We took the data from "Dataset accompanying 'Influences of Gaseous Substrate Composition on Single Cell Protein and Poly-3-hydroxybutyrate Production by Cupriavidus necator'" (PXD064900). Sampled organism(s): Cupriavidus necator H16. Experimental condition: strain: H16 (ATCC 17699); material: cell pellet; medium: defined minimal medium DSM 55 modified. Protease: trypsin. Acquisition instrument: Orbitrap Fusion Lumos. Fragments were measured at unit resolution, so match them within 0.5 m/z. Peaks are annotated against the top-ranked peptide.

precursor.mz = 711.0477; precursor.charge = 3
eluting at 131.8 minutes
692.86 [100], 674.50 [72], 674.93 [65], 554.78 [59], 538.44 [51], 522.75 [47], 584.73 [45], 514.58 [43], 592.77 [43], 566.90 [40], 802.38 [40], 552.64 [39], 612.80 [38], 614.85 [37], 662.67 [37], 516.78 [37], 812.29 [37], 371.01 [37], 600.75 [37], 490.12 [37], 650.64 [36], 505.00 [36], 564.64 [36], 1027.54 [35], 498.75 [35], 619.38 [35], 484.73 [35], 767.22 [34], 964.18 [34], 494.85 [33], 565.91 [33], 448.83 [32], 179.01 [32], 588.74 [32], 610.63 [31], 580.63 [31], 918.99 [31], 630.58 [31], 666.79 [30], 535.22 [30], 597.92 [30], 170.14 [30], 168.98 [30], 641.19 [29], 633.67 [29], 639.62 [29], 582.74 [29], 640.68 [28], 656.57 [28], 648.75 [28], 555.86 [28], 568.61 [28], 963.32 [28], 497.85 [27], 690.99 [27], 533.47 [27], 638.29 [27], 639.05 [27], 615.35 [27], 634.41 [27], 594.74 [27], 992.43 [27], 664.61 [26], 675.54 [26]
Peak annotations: 490.12 is y4+, 1027.54 is y9+, 514.58 is y9++, 619.38 is y11++, 692.86 is y12++, 552.64 is b10++
Best match: LVQTM(ox)GTFPLPVEVIPM(ox)AR (prob. 60%) / none of these (prob. 40%)